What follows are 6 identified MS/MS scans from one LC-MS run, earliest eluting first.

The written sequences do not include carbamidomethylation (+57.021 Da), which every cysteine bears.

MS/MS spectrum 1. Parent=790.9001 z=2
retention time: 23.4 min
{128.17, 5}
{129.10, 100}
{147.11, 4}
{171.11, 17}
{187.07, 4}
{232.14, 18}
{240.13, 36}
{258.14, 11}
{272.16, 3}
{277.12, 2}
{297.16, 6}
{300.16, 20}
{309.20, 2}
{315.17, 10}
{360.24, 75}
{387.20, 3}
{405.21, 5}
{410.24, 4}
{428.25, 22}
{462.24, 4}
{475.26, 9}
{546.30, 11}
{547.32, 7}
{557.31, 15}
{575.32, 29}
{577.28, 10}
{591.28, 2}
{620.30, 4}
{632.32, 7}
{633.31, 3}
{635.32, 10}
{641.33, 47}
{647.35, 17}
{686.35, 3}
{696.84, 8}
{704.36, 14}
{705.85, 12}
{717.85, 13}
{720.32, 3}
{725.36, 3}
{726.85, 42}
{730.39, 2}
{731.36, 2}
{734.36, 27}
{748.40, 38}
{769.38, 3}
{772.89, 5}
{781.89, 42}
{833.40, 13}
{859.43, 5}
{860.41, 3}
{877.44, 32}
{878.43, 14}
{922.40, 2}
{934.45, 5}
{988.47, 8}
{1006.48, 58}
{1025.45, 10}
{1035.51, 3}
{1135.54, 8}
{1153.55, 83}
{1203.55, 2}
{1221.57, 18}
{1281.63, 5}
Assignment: LGEKFEETTADGRK - 0.99
Molecular formula: C67H109N19O25 | Share of listed intensity explained: 87% | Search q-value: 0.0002
Identified fragments:
y1-H2O 129.10
y1 147.11
b2 171.11
GE internal 187.07
EK-H2O internal 240.13
EK internal 258.14
a3 272.16
FE internal 277.12
GEK-H2O internal 297.16
b3 300.16
GEK internal 315.17
y3 360.24
EKF-H2O internal 387.20
EKF internal 405.21
b4-H2O 410.24
b4 428.25
GEKF internal 462.24
y4 475.26
y5 546.30
a5 547.32
b5-H2O 557.31
b5 575.32
y10(2+) 577.28
y11-H2O(2+) 632.32
y11(2+) 641.33
y6 647.35
b6-H2O 686.35
y12-H2O(2+) 696.84
b6 704.36
y12(2+) 705.85
b13(2+) 717.85
y13-H2O(2+) 725.36
y7-H2O 730.39
y13(2+) 734.36
y7 748.40
p-H2O(2+) 781.89
b7 833.40
y8-H2O 859.43
y8-NH3 860.41
y8 877.44
b8 934.45
y9-H2O 988.47
y9 1006.48
b9 1035.51
y10-H2O 1135.54
y10 1153.55
b11-H2O 1203.55
b11 1221.57

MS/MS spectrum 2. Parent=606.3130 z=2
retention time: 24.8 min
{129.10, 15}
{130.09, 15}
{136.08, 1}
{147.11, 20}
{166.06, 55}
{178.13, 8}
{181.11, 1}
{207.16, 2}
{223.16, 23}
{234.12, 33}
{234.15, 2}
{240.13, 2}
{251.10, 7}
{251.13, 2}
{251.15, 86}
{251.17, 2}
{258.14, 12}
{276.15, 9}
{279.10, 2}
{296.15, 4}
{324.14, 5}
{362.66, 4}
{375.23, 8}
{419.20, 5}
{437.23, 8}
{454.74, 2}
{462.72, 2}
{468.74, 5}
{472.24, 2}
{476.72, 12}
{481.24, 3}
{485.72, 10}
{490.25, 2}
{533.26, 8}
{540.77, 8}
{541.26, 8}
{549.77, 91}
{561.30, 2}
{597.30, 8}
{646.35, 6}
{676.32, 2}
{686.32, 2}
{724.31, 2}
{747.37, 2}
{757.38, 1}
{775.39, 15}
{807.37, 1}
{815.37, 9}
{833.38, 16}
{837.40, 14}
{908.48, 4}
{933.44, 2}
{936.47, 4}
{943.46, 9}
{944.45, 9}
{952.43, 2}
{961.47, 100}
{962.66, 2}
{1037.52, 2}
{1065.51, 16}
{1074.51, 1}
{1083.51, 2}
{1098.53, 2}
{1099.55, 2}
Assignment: IHWERDVEK - 0.99
Molecular formula: C54H82N16O16 | Share of listed intensity explained: 73% | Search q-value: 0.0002
Identified fragments:
y1-H2O 129.10
y1-NH3 130.09
y1 147.11
a2 223.16
b2 251.15
y2-H2O 258.14
y2 276.15
HW-CO internal 296.15
HW internal 324.14
y3 375.23
b6(2+) 419.20
b3 437.23
b7(2+) 468.74
y4-H2O 472.24
y7(2+) 481.24
y4 490.25
b8(2+) 533.26
y8-H2O(2+) 540.77
y8-NH3(2+) 541.26
y8(2+) 549.77
p-H2O(2+) 597.30
y5 646.35
y6-H2O 757.38
y6 775.39
b6 837.40
a7 908.48
b7 936.47
y7-H2O 943.46
y7-NH3 944.45
y7 961.47
a8 1037.52
b8 1065.51
y8 1098.53

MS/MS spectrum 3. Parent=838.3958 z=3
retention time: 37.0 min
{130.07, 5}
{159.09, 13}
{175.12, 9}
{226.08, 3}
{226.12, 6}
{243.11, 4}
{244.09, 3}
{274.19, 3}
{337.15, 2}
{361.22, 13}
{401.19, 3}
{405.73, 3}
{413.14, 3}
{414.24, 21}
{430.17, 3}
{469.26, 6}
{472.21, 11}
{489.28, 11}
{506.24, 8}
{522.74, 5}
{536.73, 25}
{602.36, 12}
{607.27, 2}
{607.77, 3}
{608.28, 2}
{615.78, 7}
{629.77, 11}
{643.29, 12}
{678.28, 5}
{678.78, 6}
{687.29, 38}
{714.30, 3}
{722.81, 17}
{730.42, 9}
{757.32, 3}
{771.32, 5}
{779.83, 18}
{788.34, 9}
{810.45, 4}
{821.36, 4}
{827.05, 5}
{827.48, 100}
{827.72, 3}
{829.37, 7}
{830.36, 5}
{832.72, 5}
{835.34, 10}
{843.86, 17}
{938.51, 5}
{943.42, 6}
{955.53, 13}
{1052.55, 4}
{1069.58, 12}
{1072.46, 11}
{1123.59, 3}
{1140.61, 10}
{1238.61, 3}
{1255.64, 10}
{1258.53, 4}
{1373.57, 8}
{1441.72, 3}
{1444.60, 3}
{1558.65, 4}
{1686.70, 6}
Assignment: GEYRHWNEWDANQPQLQSVR - 0.99
Molecular formula: C110H157N35O34 | Share of listed intensity explained: 90% | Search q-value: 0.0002
Identified fragments:
imm. W 159.09
y1 175.12
NE-H2O internal 226.08
QP internal 226.12
NQ internal 243.11
NE internal 244.09
y2 274.19
y3 361.22
y7-NH3(2+) 405.73
y7(2+) 414.24
WNE internal 430.17
y8-H2O(2+) 469.26
b7(2+) 472.21
y4 489.28
b4 506.24
b8(2+) 536.73
y5 602.36
b9(2+) 629.77
b5 643.29
b10-H2O(2+) 678.28
b10-NH3(2+) 678.78
b10(2+) 687.29
b11-NH3(2+) 714.30
b11(2+) 722.81
y6 730.42
b12-NH3(2+) 771.32
b12(2+) 779.83
y7-NH3 810.45
y7 827.48
b6 829.37
p-NH3(3+) 832.72
b13-NH3(2+) 835.34
b13(2+) 843.86
y8-NH3 938.51
b7 943.42
y8 955.53
y9-NH3 1052.55
y9 1069.58
b8 1072.46
y10-NH3 1123.59
y10 1140.61
y11-NH3 1238.61
y11 1255.64
b9 1258.53
b10 1373.57
y12 1441.72
b11 1444.60
b12 1558.65
b13 1686.70

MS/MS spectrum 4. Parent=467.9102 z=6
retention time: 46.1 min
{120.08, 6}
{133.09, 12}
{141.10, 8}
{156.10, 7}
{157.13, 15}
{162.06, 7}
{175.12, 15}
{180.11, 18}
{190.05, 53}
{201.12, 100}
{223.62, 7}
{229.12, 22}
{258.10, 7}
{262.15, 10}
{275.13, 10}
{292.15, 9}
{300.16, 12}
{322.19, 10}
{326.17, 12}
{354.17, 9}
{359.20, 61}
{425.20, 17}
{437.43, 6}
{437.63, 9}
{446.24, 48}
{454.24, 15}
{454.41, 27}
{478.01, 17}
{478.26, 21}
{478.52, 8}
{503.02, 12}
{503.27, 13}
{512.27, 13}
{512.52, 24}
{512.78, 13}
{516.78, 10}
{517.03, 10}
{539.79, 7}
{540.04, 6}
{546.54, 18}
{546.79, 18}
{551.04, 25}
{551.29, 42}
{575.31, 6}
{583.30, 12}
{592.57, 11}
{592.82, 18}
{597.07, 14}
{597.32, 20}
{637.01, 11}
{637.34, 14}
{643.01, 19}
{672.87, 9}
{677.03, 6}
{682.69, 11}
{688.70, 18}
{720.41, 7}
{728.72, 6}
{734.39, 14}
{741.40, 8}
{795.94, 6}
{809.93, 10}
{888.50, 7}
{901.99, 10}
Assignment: (+42.01)-M(+15.99)DIAIHHPWIRRPFFPFHSPSR - 0.90
Molecular formula: C132H188N38O29S | Share of listed intensity explained: 34% | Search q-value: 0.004
Identified fragments:
imm. F 120.08
a1 162.06
y1 175.12
y3(2+) 180.11
b1 190.05
y4(2+) 223.62
y2 262.15
y5(2+) 292.15
DIA internal 300.16
AIH internal 322.19
b3-CH4SO 354.17
y3 359.20
b4-CH4SO 425.20
y4 446.24
y5 583.30
y15(3+) 643.01
y16(3+) 688.70
y17(3+) 734.39

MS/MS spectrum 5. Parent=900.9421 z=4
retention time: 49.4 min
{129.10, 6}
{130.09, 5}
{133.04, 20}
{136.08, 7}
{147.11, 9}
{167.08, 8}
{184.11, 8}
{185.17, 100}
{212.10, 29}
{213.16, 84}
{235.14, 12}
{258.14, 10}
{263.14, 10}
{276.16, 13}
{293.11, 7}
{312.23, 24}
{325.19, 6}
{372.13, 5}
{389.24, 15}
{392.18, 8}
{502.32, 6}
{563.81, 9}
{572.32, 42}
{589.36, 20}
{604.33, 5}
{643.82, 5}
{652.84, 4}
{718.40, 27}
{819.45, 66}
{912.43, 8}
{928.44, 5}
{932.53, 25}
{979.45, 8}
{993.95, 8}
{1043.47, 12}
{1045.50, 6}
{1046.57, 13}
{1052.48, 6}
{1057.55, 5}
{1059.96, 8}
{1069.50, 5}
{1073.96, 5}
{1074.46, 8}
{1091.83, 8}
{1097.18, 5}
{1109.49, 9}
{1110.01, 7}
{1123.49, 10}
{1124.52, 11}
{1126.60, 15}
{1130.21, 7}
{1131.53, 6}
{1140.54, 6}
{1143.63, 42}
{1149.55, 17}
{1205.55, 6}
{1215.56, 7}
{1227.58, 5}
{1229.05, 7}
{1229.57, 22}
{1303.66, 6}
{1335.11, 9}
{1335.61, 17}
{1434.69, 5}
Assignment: VIVYEMENFQGKRCELTAECPNLTESLLEK - 0.90
Molecular formula: C155H250N40O52S3 | Share of listed intensity explained: 81% | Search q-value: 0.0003
Identified fragments:
y1-H2O 129.10
y1-NH3 130.09
imm. C(cam) 133.04
imm. Y 136.08
y1 147.11
PN-CO internal 184.11
a2 185.17
PN internal 212.10
b2 213.16
VY-CO internal 235.14
y2-H2O 258.14
VY internal 263.14
y2 276.16
YE internal 293.11
b3 312.23
PNL internal 325.19
CPN internal 372.13
y3 389.24
VYE internal 392.18
y4 502.32
y10-NH3(2+) 563.81
y10(2+) 572.32
y5 589.36
b5 604.33
y11-NH3(2+) 643.82
y6 718.40
y7 819.45
y8 932.53
y9 1046.57
y27(3+) 1097.18
y10-NH3 1126.60
y28(3+) 1130.21
b19-H2O(2+) 1140.54
y10 1143.63
b19(2+) 1149.55
b20(2+) 1229.57
y11 1303.66
b22(2+) 1335.11
b22(2+) isotope 1335.61

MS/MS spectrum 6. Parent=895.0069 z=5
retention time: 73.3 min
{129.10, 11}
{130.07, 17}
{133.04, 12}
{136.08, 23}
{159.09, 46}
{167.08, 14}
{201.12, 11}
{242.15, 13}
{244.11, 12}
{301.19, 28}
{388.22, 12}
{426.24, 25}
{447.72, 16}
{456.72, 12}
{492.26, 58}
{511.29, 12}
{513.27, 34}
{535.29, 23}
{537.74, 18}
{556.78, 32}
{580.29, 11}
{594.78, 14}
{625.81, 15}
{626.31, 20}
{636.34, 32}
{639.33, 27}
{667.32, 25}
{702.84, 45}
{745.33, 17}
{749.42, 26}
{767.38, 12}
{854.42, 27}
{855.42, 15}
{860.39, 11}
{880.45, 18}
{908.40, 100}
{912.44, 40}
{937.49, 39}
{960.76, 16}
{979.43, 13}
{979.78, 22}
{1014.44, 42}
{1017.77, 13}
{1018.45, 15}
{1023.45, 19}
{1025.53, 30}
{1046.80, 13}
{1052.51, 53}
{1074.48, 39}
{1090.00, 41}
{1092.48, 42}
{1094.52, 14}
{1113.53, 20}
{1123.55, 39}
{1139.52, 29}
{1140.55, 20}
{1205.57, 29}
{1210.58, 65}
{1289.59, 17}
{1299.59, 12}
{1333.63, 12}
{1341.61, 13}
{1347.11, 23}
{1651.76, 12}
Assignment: KGELSDDYPSLQAMGWDGNEVGSFHVHSGAWVCSQFPGYR - 0.90
Molecular formula: C198H280N54O62S2 | Share of listed intensity explained: 52% | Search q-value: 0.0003
Identified fragments:
imm. C(cam) 133.04
imm. Y 136.08
imm. W 159.09
LS internal 201.12
LQ internal 242.15
GW internal 244.11
PSLQ internal 426.24
y4 492.26
b10-H2O(2+) 537.74
b11-NH3(2+) 594.78
y5 639.33
b12(2+) 667.32
b13(2+) 702.84
b7 745.33
y6 767.38
y7 854.42
b8 908.40
y26(3+) 979.43
y8 1014.44
y28(3+) 1046.80
b10-H2O 1074.48
y19(2+) 1090.00
b10 1092.48
y9 1113.53
y20(2+) 1139.52
b11 1205.57
y23(2+) 1289.59
y10 1299.59
b12 1333.63
y24(2+) 1347.11
y14 1651.76
Likely co-fragmented peptide: LPSNVDQSALSCSLSADGMLTFSGPK (3+, m/z 894.76): y3 301.19, y4 388.22, b5 511.29, y5 535.29, y6 636.34, y7 749.42, y8 880.45, b9 912.44, y9 937.49, b10 1025.53, y10 1052.51, y11 1123.55, y12 1210.58

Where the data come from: Sample: Bos taurus. Laser capture microdissection of three cortical regions; soluble and insoluble fractions prepared; reduction, alkylation, Lys-C/trypsin digestion; LC-MS/MS on Q Exactive Plus. The proteins were cleaved with trypsin. For these measurements the instrument was Q Exactive Plus and fragmentation was done by HCD.